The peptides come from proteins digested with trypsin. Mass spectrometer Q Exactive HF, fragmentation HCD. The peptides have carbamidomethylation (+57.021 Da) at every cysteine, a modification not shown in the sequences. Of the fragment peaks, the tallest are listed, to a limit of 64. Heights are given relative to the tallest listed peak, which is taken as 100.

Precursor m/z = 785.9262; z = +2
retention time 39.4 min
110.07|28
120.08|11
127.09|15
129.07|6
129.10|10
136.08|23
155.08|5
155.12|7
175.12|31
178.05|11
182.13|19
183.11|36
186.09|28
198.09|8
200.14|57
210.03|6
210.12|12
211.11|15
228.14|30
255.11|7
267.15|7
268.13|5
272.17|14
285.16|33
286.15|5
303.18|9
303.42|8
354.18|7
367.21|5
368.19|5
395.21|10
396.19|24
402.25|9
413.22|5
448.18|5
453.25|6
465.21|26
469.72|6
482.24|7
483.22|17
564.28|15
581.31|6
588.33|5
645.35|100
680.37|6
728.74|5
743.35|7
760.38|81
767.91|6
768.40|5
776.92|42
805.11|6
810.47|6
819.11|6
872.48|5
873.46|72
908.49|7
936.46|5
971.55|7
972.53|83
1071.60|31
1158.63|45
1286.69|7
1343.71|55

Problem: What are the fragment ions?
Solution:
175.12: y1 +R
303.18: y2 +Q
402.25: y3 +V
588.33: y4 +W
645.35: y5 +G
760.38: y6 +N[Deamidated]
873.46: y7 +L
972.53: y8 +V
1071.60: y9 +V
1158.63: y10 +S
1286.69: y11 +Q
1343.71: y12 +G
228.14: b2 +QV
285.16: b3 +G
413.22: b4 +Q
286.15: y2-NH3
743.35: y6-NH3
210.12: b2-H2O
211.11: b2-NH3
267.15: b3-H2O
268.13: b3-NH3
395.21: b4-H2O
396.19: b4-NH3
482.24: b5-H2O
483.22: b5-NH3
581.31: b6-H2O
680.37: b7-H2O
908.49: b9-H2O
200.14: a2
776.92: parent-H2O++
186.09: internal GQ

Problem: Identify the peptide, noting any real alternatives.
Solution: QVGQSVVLN[Deamidated]GWVQR (confidence 99%)

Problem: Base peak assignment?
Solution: m/z: 645.35 | Ion: y5 | Description: the last 5 residues (GWVQR), charge 1+

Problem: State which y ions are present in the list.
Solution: y1, y2, y3, y4, y5, y6, y7, y8, y9, y10, y11 and y12.

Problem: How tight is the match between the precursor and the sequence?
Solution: Calculation gives m/z 785.9204, hence an error of +7.3 ppm.

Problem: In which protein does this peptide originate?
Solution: Aspartate--tRNA(Asp/Asn) ligase (aspS, A0A0S4KS06), residues 16 to 29.